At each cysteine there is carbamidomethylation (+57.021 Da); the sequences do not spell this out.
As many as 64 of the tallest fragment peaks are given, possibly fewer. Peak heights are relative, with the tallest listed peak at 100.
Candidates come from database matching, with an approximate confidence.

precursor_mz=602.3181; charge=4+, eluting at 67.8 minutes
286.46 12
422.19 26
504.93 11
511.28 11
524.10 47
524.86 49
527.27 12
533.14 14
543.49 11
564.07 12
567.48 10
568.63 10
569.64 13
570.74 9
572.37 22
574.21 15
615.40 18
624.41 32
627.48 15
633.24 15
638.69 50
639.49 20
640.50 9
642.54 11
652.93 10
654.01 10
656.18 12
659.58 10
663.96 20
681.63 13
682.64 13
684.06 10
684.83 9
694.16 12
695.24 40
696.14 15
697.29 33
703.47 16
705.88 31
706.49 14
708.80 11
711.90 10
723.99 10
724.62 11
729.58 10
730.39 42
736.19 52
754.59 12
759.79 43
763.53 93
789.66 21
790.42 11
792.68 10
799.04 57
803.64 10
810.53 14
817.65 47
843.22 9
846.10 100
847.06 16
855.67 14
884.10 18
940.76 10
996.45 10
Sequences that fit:
#1 SIVVQIGIADYFKEPSSPEAQK, 99%
Error: -1.9 ppm
Matched intensity: 31%
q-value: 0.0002
Measured neutral mass: 2405.243 Da
Order taken from the database: S1-I2, V3-Q5, K13-E14, P15-S17, P18-K22
Fragment matches: 763.53 [y13²⁺]; 799.04 [y14²⁺]; 736.19 [y20³⁺]; 697.29 [b7]; 624.41 [y11²⁺]; 705.88 [y12²⁺]; 572.37 [y5]; 884.10 [y16²⁺]; 810.53 [b8]; 855.67 [y15²⁺]; 527.27 [b5]; 654.01 [b12²⁺]; 996.45 [b10]; 940.76 [y17²⁺]; 843.22 [y8]

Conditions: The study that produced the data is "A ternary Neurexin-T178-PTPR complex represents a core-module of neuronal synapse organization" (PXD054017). The study's record names Mus musculus and Rattus norvegicus. Conditions of this sample: material: brain membrane fraction; treatment: affinity purification with anti-NRX1A; method: Orbitrap Elite, CID top10. The proteins underwent trypsin digestion. Fragmented using CID. The fragment scans are low resolution (about ±0.5 m/z).